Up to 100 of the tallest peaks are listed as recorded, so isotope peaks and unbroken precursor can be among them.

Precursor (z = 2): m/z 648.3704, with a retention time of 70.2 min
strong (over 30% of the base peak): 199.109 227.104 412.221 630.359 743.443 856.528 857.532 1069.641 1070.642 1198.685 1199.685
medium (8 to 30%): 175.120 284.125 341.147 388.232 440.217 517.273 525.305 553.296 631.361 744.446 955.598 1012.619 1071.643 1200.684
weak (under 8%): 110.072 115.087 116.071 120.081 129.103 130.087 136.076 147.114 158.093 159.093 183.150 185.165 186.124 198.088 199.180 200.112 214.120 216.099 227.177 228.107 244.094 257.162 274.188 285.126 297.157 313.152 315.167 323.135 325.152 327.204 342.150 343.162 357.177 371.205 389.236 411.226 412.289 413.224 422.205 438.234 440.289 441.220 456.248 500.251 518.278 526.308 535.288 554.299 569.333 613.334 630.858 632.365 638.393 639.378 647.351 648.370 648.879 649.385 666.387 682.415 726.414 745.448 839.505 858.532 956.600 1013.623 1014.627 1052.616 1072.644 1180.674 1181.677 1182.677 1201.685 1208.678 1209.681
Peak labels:
- y10, 1069.641
- a2, 199.109
- y7, 856.528
- y10 iso1, 1070.642
- y11, 1198.685
- y6, 743.443
- b2, 227.104
- y5, 630.359
- y11 iso1, 1199.685
- y7 iso1, 857.532
- a5, 412.221
- b4, 341.147
- y6 iso1, 744.446
- b5, 440.217
- y10 iso2, 1071.643
- b3, 284.125
- y1, 175.120
- y9, 1012.619
- y4, 517.273
- y3, 388.232
- y8, 955.598
- y5 iso1, 631.361
- a6, 525.305
- y11 iso2, 1200.684
- b6, 553.296
- y9 iso1, 1013.623
- y7 iso2, 858.532
- a2 iso1, 200.112
- y8 iso1, 956.600
- a5 iso1, 413.224
- y11-H2O, 1180.674
- prec++, 648.370
- NV internal, 214.120
- ENV-H2O internal, 325.152
- b2 iso1, 228.107
- ENV internal, 343.162
- y11-H2O iso1, 1181.677
- GGVL internal, 327.204
- b4 iso1, 342.150
- EN internal, 244.094
- y3-NH3, 371.205
- a7, 638.393
- b5 iso1, 441.220
- y4 iso1, 518.278
- y2, 274.188
- y6 iso2, 745.448
- b7, 666.387
- LENV internal, 456.248
- a6 iso1, 526.308
- y5-NH3, 613.334
- LL internal, 227.177
- y10 iso3, 1072.644
- y10-NH3, 1052.616
- b5-H2O, 422.205
- y11 iso3, 1201.685
- a4, 313.152
- LEN internal, 357.177
- b6-H2O, 535.288
- b3 iso1, 285.126
- y5 iso2, 632.365
- y7-NH3, 839.505
- NV-CO internal, 186.124
- y1-NH3, 158.093
- y4-NH3, 500.251
- LL-CO internal, 199.180
- y9 iso2, 1014.627
- y2-NH3, 257.162
- y3 iso1, 389.236
- b6 iso1, 554.299
- y11-H2O iso2, 1182.677
- b4-H2O, 323.135
- EN-CO internal, 216.099
- y6-NH3, 726.414
Peptide: PEGGVLLLENVR (confidence 0.99)
Mods: none
Elemental formula: C57H98N16O18
Precursor error: +1.3 ppm
Matched intensity: 93%
Bond coverage: 11 of 11
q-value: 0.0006
Measured neutral mass: 1294.726 Da
Specificity: one end was not made by the enzyme

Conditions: Proteins were cut into peptides with trypsin. The peptide ions were fragmented by HCD.